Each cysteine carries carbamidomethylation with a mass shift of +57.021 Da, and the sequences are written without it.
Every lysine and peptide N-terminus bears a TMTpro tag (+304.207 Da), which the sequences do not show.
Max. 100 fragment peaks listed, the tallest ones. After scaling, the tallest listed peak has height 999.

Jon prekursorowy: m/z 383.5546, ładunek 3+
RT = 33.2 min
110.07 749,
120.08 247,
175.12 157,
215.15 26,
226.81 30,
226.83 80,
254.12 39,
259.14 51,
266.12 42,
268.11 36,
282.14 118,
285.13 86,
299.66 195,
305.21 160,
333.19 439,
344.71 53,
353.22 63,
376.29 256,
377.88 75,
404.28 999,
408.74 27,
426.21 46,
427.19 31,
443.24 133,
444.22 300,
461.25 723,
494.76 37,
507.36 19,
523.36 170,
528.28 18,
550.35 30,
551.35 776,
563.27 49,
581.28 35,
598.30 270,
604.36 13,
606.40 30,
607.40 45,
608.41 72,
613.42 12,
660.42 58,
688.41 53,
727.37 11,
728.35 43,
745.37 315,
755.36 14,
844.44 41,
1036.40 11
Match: VFHQGTR
Estimated probability: 99%
Mods: only the fixed ones; Elemental formula: C45[13C]7H82N14[15N]2O13; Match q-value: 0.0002; Order not shown by the fragments: G5-T6
Annotated peaks:
175.12	y1+
333.19	y3+
461.25	y4+
598.30	y5+
299.66	y5++
745.37	y6+
404.28	b1+
551.35	b2+
688.41	b3+
344.71	b3++
408.74	b4++
259.14	y2-NH3+
443.24	y4-H2O+
444.22	y4-NH3+
581.28	y5-NH3+
727.37	y6-H2O+
728.35	y6-NH3+
376.29	a1+
523.36	a2+
660.42	a3+
377.88	prec-NH3+++
266.12	int(HQ)
285.13	int(FH)
110.07	imm(H)
120.08	imm(F)
305.21	intact tag

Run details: The proteins were cleaved with trypsin. Spectrometer: Orbitrap Fusion Lumos.